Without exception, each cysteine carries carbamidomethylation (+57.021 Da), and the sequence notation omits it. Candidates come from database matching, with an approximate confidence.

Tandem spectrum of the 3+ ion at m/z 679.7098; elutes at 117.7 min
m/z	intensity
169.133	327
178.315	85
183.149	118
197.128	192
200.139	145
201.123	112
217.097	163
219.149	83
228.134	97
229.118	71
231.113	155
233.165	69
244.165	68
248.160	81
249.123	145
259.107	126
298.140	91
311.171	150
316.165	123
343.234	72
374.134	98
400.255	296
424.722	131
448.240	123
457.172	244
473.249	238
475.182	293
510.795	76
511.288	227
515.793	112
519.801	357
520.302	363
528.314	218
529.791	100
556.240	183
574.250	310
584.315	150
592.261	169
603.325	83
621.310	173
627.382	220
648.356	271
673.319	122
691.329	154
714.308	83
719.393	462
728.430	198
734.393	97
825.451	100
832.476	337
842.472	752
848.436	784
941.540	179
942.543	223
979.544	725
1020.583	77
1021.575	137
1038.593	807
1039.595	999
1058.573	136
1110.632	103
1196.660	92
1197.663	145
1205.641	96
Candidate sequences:
1) NIGQHALNPLFIASLAETK (0.50)
2) NIGQHALNPLFIASIAETK (0.50)
I/L variants: identical fragment masses.
Measured neutral mass: 2036.108 Da
Fragment ions (first sequence):
169.133	327	unassigned
178.315	85	unassigned
183.149	118	unassigned
197.128	192	unassigned
200.139	145	a2
201.123	112	unassigned
217.097	163	unassigned
219.149	83	unassigned
228.134	97	b2
229.118	71	unassigned
231.113	155	unassigned
233.165	69	unassigned
244.165	68	unassigned
248.160	81	y2
249.123	145	unassigned
259.107	126	unassigned
298.140	91	unassigned
311.171	150	unassigned
316.165	123	y6-NH3²⁺
343.234	72	unassigned
374.134	98	unassigned
400.255	296	unassigned
424.722	131	b8²⁺
448.240	123	y4
457.172	244	unassigned
473.249	238	b9²⁺
475.182	293	unassigned
510.795	76	unassigned
511.288	227	unassigned
515.793	112	unassigned
519.801	357	unassigned
520.302	363	unassigned
528.314	218	unassigned
529.791	100	b10²⁺
556.240	183	unassigned
574.250	310	unassigned
584.315	150	unassigned
592.261	169	unassigned
603.325	83	b11²⁺
621.310	173	b6
627.382	220	unassigned
648.356	271	y6
673.319	122	unassigned
691.329	154	unassigned
714.308	83	unassigned
719.393	462	y7
728.430	198	unassigned
734.393	97	b7
825.451	100	unassigned
832.476	337	y8
842.472	752	unassigned
848.436	784	b8
941.540	179	unassigned
942.543	223	unassigned
979.544	725	y9
1020.583	77	unassigned
1021.575	137	unassigned
1038.593	807	unassigned
1039.595	999	unassigned
1058.573	136	b10
1110.632	103	unassigned
1196.660	92	unassigned
1197.663	145	unassigned
1205.641	96	b11
Probable co-eluting peptide: EFDTVVFSAPVNTVQGPVK (3+, m/z 678.69): 343.234 = y3; 400.255 = y4; 528.314 = y5; 592.261 = b5; 627.382 = y6; 691.329 = b6; 728.430 = y7; 842.472 = y8; 941.540 = y9; 1038.593 = y10; 1196.660 = y12

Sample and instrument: Recorded for this sample: organism: Homo sapiens; method: Orbitrap Fusion Lumos, trypsin digest, EThcD. The proteins had been digested by trypsin. Ions fragmented via HCD.